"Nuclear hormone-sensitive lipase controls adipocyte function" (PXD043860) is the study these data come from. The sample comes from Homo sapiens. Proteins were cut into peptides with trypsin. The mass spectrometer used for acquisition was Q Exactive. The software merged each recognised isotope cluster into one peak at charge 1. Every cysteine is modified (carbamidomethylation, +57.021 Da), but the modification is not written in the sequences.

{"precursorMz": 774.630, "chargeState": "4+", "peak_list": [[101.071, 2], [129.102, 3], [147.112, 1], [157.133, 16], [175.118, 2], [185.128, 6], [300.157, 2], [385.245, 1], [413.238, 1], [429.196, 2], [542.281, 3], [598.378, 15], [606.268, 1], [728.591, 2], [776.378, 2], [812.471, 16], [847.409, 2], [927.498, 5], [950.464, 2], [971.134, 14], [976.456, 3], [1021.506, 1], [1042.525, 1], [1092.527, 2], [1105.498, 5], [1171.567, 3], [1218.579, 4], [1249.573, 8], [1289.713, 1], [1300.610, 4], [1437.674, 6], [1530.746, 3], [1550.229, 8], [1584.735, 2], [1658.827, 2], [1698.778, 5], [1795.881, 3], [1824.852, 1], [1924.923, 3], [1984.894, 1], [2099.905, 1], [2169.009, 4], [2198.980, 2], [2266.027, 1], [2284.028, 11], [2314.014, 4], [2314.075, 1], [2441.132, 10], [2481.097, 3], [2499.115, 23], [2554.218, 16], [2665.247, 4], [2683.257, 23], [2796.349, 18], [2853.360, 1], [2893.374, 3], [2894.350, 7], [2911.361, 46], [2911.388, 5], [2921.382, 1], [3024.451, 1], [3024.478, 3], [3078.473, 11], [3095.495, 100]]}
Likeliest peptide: AIDLEIKEREAENFHEEDDVDVRPAR (confident, 99%)
Monoisotopic mass: 3094.4956 Da; Explained intensity: 71%; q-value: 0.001; Protein: Nexilin (NEXN, Q0ZGT2); Observed mass: 3094.491 Da
Ions assigned: 157.133 [a2], 175.118 [y1], 185.128 [b2], 300.157 [b3], 385.245 [a4], 413.238 [b4], 429.196 [DVDV internal], 542.281 [b5], 598.378 [y5], 728.591 [y24++++], 812.471 [y7], 927.498 [y8], 971.134 [y24+++], 1042.525 [y9], 1171.567 [y10], 1249.573 [b21++], 1300.610 [y11], 1437.674 [y12], 1584.735 [y13], 1658.827 [b14], 1698.778 [y14], 1795.881 [b15], 1924.923 [b16], 2169.009 [b18], 2266.027 [b19-H2O], 2284.028 [b19], 2441.132 [y20], 2481.097 [b21-NH3], 2554.218 [y21], 2665.247 [y22-H2O], 2683.257 [y22], 2796.349 [y23], 2893.374 [y24-H2O], 2894.350 [y24-NH3], 2911.388 [y24], 2921.382 [b25], 3024.478 [y25], 3095.495 [precursor]